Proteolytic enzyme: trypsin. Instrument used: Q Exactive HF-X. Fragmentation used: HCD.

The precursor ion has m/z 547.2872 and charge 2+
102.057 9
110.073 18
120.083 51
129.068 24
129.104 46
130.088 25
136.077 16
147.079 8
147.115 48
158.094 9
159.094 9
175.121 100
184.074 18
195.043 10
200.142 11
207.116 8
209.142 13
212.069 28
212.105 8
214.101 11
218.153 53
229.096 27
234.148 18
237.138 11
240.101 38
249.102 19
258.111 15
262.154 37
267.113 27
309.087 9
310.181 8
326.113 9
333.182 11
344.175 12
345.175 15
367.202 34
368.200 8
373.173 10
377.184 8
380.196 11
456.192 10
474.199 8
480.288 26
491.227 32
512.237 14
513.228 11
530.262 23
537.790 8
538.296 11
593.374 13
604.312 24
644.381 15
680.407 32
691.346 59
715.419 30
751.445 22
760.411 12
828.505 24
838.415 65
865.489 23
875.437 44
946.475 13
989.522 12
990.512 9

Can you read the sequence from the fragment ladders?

The precursor ion (m/z 547.2872, charge 2+) has a neutral mass of 1092.560 Da.

y series (read from the C-terminus; start 19.018, water plus a proton):
y1 147.115: +128.097 = K
y2 310.181: +163.066 = Y
y3 367.202: +57.021 = G
y4 480.288: +113.086 = L/I
y5 593.374: +113.086 = L/I
y6 680.407: +87.033 = S
y7 751.445: +71.038 = A
y8 865.489: +114.044 = N
Subtracting the last y ion from MH+: 228.08 = a gap consistent with M + P, or N + N

Putting the steps together: (228.08 Da)NASLLGYK. This is not a full sequence. Read L as L or I.

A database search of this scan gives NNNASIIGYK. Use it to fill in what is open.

The gap of 228.08 is NN, calculated 228.086.
Calculated mass 1092.556 Da; observed 1092.560 Da.

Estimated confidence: 90%
Ions assigned:
ion	m/z
y1-H2O	129.10
y1-NH3	130.09
Y immonium	136.08
y1	147.12
b2-NH3	212.07
b2	229.10
y2	310.18
b3-NH3	326.11
y3	367.20
y4	480.29
y5	593.37
y6	680.41
y7	751.45
y8	865.49